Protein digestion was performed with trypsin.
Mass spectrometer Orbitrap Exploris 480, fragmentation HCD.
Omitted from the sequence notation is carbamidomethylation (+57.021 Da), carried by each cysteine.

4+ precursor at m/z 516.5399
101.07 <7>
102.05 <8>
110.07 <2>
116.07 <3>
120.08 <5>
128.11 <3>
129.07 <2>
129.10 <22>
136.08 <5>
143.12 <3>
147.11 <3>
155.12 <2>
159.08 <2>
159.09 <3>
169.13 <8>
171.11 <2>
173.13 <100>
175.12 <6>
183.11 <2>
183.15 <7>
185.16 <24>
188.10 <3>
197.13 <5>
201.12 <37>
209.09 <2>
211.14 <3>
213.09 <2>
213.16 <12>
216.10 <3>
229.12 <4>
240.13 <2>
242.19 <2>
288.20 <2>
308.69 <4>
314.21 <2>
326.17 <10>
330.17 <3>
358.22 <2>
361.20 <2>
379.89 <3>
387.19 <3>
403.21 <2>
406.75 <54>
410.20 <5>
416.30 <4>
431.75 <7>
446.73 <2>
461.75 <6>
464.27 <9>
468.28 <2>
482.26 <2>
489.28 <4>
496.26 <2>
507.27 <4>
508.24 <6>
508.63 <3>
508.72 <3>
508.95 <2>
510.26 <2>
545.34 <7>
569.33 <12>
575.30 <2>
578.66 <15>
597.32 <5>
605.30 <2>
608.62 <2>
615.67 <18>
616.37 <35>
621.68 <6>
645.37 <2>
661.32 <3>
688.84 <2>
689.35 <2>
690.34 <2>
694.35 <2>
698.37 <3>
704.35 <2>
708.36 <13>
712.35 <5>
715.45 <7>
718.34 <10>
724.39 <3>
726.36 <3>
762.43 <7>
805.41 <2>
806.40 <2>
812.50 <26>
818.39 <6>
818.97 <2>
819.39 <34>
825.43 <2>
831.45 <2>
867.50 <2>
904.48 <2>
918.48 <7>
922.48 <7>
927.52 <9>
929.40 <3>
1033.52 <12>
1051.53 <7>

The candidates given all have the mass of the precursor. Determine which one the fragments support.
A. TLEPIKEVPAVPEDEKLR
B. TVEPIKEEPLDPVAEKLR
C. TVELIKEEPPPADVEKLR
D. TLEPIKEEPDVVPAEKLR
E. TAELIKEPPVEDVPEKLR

TVEPIKEEPLDPVAEKLR, candidate B. Counting the matched b and y ions gives 4 for A, 24 for B, 11 for C, 9 for D and 4 for E.

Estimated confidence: 0.99
Ion assignments: 102.05 [imm(E)], 143.12 [internal VA-CO], 169.13 [internal PV-CO], 171.11 [internal VA], 173.13 [a(2)], 175.12 [y(1)], 183.11 [b(2)-H2O], 183.15 [internal PI-CO], 197.13 [internal PV], 201.12 [b(2)], 211.14 [internal PI], 213.09 [internal DP], 229.12 [internal VE], 242.19 [internal IK], 288.20 [y(2)], 308.69 [y(5)++], 326.17 [internal VEP], 330.17 [b(3)], 358.22 [y(6)++], 379.89 [y(10)+++], 387.19 [internal KEE], 406.75 [y(7)++], 416.30 [y(3)], 464.27 [y(8)++], 468.28 [internal EPIK], 508.63 [y(13)+++], 545.34 [y(4)], 569.33 [y(10)++], 578.66 [y(15)+++], 597.32 [internal PIKEE], 616.37 [y(5)], 621.68 [y(16)+++], 698.37 [y(12)++], 715.45 [y(6)], 724.39 [b(13)++], 762.43 [y(13)++], 812.50 [y(7)], 818.97 [y(14)++], 867.50 [y(15)++], 927.52 [y(8)]